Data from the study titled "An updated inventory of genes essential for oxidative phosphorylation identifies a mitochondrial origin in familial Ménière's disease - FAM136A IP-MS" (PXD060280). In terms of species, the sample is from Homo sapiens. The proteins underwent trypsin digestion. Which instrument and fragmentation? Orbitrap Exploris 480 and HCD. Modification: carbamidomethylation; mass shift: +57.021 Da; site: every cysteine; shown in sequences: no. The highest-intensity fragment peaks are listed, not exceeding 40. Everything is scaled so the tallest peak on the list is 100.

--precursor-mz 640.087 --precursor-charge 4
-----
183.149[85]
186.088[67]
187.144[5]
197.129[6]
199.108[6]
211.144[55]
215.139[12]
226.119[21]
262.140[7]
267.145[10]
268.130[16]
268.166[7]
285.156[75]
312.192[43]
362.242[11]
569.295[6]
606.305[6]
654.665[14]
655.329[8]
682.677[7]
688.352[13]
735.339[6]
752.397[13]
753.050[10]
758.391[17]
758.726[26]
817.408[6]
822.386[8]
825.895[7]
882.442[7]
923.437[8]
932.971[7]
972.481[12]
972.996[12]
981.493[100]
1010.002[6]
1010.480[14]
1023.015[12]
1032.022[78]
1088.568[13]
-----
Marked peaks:
y17^2+	981.493
int PI-CO	183.149
y18^2+	1032.022
b3	285.156
b2	186.088
int PI	211.144
int PIT	312.192
y20^3+ 13C	758.726
y20^3+	758.391
b3-NH3	268.130
y17^3+	654.665
y9	1010.480
y18^3+	688.352
y19^2+	1088.568
y18-H2O^2+	1023.015
y17-H2O^2+	972.481
int IT	215.139
y17-NH3^2+	972.996
y3	362.242
b3-H2O	267.145
y7	822.386
y8	923.437
int AVP	268.166
y14^2+	825.895
y16^2+	932.971
y15^2+	882.442
int VP	197.129
int TP	199.108
y6	735.339
y5	606.305
int IT-CO	187.144
Proposed peptide: NAVPITPTLNREQLSTSEEN[Deamidated]SKK [0.95]
Mods: deamidation on N20
Calculated monoisotopic mass: 2556.3031 Da
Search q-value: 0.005
Protein's organism: Bos taurus
Neutral mass: 2556.319 Da